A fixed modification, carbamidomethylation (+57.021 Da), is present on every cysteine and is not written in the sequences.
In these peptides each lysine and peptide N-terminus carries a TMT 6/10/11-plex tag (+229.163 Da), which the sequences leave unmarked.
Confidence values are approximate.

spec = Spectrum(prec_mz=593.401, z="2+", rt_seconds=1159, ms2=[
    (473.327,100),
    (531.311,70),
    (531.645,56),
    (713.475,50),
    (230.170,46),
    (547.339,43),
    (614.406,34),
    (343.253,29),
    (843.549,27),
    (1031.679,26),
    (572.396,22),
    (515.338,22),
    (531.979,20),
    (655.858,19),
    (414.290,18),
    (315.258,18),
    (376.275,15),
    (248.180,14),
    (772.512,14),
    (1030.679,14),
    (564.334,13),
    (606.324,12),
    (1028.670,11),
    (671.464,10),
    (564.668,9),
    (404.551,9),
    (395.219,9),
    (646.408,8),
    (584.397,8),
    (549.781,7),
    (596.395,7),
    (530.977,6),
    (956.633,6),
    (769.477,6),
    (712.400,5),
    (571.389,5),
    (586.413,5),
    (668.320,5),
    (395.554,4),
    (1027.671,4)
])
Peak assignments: 473.327: y2 | 713.475: b5 | 230.170: whole tag | 614.406: b4 | 343.253: b1 | 843.549: y6 | 572.396: y3 | 515.338: b3 | 414.290: b2 | 315.258: a1 | 376.275: y1 | 772.512: y5 | 671.464: y4 | 584.397: precursor-H2O++ | 596.395: b4-H2O | 586.413: a4
Proposed peptide: IATVVPK (99%)
Formula: C50[13C]8H102N10[15N]2O13; Monoisotopic mass: 1184.7898 Da; Share of listed intensity explained: 53%; Bonds covered: 6 of 6; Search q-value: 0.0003; Order not shown by the fragments: none

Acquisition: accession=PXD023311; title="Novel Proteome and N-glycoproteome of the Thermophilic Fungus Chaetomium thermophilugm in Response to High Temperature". The sample comes from Thermochaetoides thermophila. Digestion: trypsin. Recorded with HCD fragmentation (instrument: Q Exactive Plus).